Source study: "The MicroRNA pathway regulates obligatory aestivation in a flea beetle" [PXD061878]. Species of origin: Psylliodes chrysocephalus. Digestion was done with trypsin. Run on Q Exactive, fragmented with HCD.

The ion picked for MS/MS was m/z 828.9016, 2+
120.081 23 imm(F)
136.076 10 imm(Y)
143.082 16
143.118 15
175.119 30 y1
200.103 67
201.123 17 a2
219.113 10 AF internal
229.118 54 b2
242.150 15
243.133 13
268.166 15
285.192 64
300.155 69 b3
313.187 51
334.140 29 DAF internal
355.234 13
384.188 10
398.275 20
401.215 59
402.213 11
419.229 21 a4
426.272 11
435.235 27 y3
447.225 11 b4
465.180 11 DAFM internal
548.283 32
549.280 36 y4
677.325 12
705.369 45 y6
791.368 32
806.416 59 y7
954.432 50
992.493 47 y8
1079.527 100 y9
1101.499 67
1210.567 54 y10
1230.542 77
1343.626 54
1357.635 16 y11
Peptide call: IDAFMSWTGVNPYR
ID confidence: 0.90
Error: +7.3 ppm; Source protein: Ferric-chelate reductase 1 homolog (PSYICH_LOCUS2661, A0A9P0CKF4); Residues: 240-253; Organism: Psylliodes chrysocephalus; Observed mass: 1655.789 Da; Order not shown by the fragments: I1-D2, G9-V10, P12-Y13